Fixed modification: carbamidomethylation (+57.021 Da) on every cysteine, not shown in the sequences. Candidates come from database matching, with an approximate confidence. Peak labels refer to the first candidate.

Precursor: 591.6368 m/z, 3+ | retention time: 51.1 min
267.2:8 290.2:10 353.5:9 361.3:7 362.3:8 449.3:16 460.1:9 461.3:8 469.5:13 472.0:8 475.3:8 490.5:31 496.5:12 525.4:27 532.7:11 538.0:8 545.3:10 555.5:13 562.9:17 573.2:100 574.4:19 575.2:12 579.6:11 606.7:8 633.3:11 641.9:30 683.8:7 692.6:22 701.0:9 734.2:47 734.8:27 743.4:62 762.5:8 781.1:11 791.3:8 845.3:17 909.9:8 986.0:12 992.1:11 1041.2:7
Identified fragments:
- b9^2, 496.5
- b10^2, 525.4
- b11^2, 606.7
- b12-18^2, 633.3
- b12^2, 641.9
- b13-18^2, 683.8
- b13^2, 692.6
- b14-18^2 or y13-18^2, 734.2
- y13^2 or b14^2, 743.4
- y7, 781.1
- b8, 845.3
- y9-18, 1041.2
Sequence: SSIPLSEMFGYATTLR (highly likely)
Modified residues: none
Monoisotopic mass: 1771.8815 Da
Mass error: +4.0 ppm
Intensity explained: 38%
Backbone bonds with an ion: 6 of 15
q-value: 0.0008
Source protein: Elongation factor G (fusA, A0A2T5IP98)
Residues: 644-659
Organism: Trichococcus patagoniensis
Residues whose order the peaks leave open: S1-M8, T14-R16

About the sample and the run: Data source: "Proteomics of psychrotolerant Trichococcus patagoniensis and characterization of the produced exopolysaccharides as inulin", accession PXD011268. Sample source (organism): Trichococcus patagoniensis. Cells lysed by French press; 40 µg protein run briefly on SDS gel, Coomassie stained, reduced and carbamidomethylated, cut into 4 slices, in-gel trypsin digestion; nanoLC–LTQ-Orbitrap XL MS/MS. Enzyme: trypsin. The experiment used CID for fragmentation. Fragment masses are of low resolution, good to about 0.5 m/z.